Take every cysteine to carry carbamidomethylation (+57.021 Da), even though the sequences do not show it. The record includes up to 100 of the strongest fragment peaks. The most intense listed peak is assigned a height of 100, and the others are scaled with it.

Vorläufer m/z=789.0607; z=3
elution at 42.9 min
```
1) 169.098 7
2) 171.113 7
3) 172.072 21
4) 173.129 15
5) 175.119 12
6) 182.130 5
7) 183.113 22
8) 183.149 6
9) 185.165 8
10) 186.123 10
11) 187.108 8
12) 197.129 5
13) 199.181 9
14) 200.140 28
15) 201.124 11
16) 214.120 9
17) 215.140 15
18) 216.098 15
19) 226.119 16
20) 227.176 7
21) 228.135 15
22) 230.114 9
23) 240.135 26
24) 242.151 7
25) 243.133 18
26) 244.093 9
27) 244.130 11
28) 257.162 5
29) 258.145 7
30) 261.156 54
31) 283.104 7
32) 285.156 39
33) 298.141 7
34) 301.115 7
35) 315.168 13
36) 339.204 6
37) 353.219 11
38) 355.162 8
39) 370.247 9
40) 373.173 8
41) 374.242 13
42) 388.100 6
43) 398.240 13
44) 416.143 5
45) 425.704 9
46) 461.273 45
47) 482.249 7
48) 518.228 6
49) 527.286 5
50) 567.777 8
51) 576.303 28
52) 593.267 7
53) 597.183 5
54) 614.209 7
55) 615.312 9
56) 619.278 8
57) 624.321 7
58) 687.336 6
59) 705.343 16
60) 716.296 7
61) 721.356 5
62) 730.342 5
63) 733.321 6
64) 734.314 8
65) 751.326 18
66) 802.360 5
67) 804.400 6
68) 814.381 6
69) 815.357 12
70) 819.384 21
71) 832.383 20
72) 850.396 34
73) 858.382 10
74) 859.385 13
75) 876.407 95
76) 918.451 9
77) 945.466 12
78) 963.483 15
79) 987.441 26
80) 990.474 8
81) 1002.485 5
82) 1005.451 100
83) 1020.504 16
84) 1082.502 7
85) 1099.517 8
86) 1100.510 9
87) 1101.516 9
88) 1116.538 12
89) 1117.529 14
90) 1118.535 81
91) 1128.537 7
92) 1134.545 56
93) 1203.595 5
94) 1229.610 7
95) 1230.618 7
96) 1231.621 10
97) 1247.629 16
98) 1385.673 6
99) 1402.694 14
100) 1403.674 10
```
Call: EKDYTNVLGNILEGNEDSINK (0.99)
PTMs: none; Molecular formula: C100H161N27O39; Monoisotopic mass: 2364.1445 Da; Error: +6.7 ppm; Protein: Hexamerin-like protein 2 (E0WBM7); Position in protein: 348-368; Observed mass: 2364.160 Da; Stretches of unproven order: E1-K2, Y4-N6, N20-K21
Fragment ions:
y(9) 1005.451
y(8) 876.407
y(10) 1118.535
b(10) 1134.545
y(2) 261.156
y(4) 461.273
internal LGN 285.156
b(7) 850.396
y(5) 576.303
internal NI-CO 200.140
y(9)-H2O 987.441
b(2)-H2O 240.135
internal SI-H2O 183.113
internal GN 172.072
y(7) 819.384
b(7)-H2O 832.383
b(6) 751.326
internal LE 243.133
y(6) 705.343
b(11) 1247.629
b(9) 1020.504
internal NI 228.135
b(8) 963.483
internal LE-CO 215.140
internal SI-CO 173.129
internal TN 216.098
y(13) 1402.694
b(10)-NH3 1117.529
y(8)-NH3 859.385
internal LGNI 398.240
y(3) 374.242
internal TNV 315.168
b(10)-H2O 1116.538
b(8)-H2O 945.466
y(2)-NH3 244.130
internal SI 201.124
y(11) 1231.621
internal NV-CO 186.123
b(11)-H2O++ 615.312
internal NV 214.120
internal IL-CO 199.181
b(7)++ 425.704
y(10)-NH3 1101.516
internal NE 244.093
b(3) 373.173
b(3)-H2O 355.162
b(5)-H2O 619.278
b(10)++ 567.777
internal EGN-H2O 283.104
internal LG 171.113
b(2) 258.145
b(8)++ 482.249
internal IL 227.176
b(11)-H2O 13C 1230.618
b(11)++ 624.321
b(11)-H2O 1229.610
internal EGN 301.115
b(4)-H2O 518.228
y(6)-H2O 687.336
b(6)-H2O 733.321
y(7)-NH3 802.360
b(9)-H2O 1002.485
internal GNED 416.143

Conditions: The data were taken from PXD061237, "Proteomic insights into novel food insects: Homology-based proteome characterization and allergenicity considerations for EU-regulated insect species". Experimental condition: material: dried whole insect powder. Digestion was done with trypsin. These spectra were measured on Q Exactive HF.